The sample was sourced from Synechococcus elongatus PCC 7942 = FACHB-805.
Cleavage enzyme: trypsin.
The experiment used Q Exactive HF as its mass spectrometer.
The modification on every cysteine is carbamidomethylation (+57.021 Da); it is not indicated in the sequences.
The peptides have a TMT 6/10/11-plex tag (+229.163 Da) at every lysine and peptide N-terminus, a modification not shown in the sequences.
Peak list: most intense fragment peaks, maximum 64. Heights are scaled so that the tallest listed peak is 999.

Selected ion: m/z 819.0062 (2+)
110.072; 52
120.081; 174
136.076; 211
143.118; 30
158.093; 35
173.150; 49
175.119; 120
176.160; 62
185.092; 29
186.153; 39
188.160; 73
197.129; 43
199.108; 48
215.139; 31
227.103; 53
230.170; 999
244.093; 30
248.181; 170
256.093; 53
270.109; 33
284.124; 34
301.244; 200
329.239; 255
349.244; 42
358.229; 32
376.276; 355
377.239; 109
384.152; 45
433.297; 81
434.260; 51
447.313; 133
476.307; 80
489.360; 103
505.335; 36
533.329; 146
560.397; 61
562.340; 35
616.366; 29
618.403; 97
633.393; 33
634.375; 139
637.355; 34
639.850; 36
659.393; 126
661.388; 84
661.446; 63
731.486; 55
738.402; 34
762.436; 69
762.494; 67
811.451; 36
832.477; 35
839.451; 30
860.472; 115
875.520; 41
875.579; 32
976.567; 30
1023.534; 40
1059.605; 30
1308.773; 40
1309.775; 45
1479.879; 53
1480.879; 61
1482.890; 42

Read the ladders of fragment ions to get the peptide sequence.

Precursor m/z 819.0062, charge 2+, neutral mass 1635.998 Da.

For the y series, read from the C-terminus and start from water plus a proton (19.018):
y1 376.276: +357.258 = K(+229.16)
y2 447.313: +71.037 = A
y3 560.397: +113.084 = L/I
y4 661.446: +101.049 = T
y5 762.494: +101.048 = T
y6 875.579: +113.085 = L/I
y(n) 1308.773: +433.194 = a gap, not read here
What is left from the last y ion to MH+: 328.23 = V with the terminal +229.16

The b ions, taken from the N-terminus, build up from a proton (1.007):
b1 329.239: +328.232 = V with the terminal +229.16
b2 476.307: +147.068 = F
b3 533.329: +57.022 = G
b4 661.388: +128.059 = Q
b5 762.436: +101.048 = T
b6 875.520: +113.084 = L/I
b7 976.567: +101.047 = T

matched_peptide = VFGQTLTTLAK; calculated_mass = 1635.997 Da. Telling L from I takes more than these masses.

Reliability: 99%
Matched peaks: 376.276 y1, 447.313 y2, 560.397 y3, 661.446 y4, 762.494 y5, 875.579 y6, 1308.773 y10, 329.239 b1, 476.307 b2, 533.329 b3, 661.388 b4, 762.436 b5, 875.520 b6, 976.567 b7, 1059.605 b8-H2O, 301.244 a1, 505.335 a3, 633.393 a4, 120.081 imm(F), 230.170 intact tag, 1309.775 y10+i